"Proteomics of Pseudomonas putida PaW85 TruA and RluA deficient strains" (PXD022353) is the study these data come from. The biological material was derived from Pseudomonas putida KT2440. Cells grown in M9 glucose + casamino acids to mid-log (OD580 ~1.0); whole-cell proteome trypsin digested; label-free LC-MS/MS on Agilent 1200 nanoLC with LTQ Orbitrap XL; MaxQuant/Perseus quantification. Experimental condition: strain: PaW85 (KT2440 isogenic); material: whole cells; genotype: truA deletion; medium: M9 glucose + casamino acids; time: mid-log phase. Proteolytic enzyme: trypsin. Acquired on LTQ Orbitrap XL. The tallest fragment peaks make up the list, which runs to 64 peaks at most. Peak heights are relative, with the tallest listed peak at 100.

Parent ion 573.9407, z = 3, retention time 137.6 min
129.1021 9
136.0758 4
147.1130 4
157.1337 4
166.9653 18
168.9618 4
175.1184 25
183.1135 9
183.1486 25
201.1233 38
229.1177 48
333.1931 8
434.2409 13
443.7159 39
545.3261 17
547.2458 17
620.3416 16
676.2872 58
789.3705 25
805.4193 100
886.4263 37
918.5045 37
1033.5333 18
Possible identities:
#1 LALC[+57.0215]SMSAPIEQEDR, probable, 90%
PTMs: carbamidomethylation on C4
Monoisotopic mass: 1718.7968 Da
Mass error: +2.0 ppm
Matched intensity: 36%
Bonds covered: 5 of 14
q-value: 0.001
Taxon: Pseudomonas putida
Measured neutral mass: 1718.800 Da
Ions assigned:
mz,ion
157.1337,a2
175.1184,y1
443.7159,y7++
547.2458,y4
676.2872,y5
789.3705,y6
886.4263,y7